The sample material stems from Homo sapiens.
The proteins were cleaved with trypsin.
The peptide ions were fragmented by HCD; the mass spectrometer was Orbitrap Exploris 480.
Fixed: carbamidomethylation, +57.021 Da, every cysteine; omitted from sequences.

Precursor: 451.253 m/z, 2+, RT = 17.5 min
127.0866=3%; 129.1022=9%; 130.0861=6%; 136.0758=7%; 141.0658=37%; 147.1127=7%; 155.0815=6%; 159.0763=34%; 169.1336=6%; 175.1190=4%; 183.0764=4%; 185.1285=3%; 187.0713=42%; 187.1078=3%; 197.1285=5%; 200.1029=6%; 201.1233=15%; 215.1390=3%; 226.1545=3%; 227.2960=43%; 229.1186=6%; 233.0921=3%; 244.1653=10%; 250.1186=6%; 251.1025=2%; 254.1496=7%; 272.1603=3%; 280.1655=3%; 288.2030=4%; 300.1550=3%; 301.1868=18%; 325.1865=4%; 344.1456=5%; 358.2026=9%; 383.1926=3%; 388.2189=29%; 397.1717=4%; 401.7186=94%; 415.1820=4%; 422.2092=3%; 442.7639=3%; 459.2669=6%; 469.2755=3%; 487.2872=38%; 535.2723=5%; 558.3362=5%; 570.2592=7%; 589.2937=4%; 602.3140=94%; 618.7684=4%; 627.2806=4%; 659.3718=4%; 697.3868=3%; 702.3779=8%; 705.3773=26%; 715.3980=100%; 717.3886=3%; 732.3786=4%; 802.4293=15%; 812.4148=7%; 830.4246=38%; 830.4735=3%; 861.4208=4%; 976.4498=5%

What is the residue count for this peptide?
9 amino acid residues.

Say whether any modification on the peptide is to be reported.
Nope.

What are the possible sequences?
#1 VPGIDATTK: 0.98

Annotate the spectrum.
[(129.1022, "y1-H2O+"), (130.0861, "y1-NH3+"), (147.1127, "y1+"), (169.1336, "a2+"), (197.1285, "b2+"), (226.1545, "a3+"), (254.1496, "b3+"), (300.1550, "internal IDA"), (383.1926, "internal PGID"), (401.7186, "y8++"), (535.2723, "y5+"), (705.3773, "y7+"), (802.4293, "y8+")]

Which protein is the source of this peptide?
Neuroblast differentiation-associated protein AHNAK (AHNAK, Q09666), residues 5347 to 5355.

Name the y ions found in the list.
y1, y5, y7 and y8.

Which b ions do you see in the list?
b2 and b3.

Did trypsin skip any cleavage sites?
Zero missed sites.